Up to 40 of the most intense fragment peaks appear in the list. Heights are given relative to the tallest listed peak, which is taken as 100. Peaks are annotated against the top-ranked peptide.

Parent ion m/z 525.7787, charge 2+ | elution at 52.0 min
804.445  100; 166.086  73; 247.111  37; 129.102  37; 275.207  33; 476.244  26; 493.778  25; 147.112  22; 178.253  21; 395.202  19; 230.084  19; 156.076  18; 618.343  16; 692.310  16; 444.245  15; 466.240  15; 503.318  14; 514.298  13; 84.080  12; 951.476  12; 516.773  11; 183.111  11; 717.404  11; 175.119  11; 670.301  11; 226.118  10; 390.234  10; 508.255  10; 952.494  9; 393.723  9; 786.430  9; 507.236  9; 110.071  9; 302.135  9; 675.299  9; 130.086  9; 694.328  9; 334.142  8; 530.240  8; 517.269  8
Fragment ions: 147.11 y1, 275.21 y2, 390.23 y3, 503.32 y4, 618.34 y5, 804.45 y7, 951.48 y8, 476.24 y8++, 247.11 b2, 334.14 b3, 129.10 y1-H2O, 130.09 y1-NH3, 786.43 y7-H2O, 393.72 y7-H2O++, 444.25 y8-CH4SO++, 183.11 b2-CH4SO, 493.78 p-CH4SO++, 516.77 p-H2O++, 517.27 p-NH3++, 302.14 internal SVD, 84.08 Imm-K-NH3
Best candidate: VM(ox)SVDIDKK - 0.99
Explained intensity: 59%
Bonds covered: 8 of 8
Observed mass: 1049.543 Da
Peptide ends: one end was not made by the enzyme

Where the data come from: Sample conditions: organism: Saccharomyces cerevisiae. Protease used: trypsin. Fragmentation mode: HCD.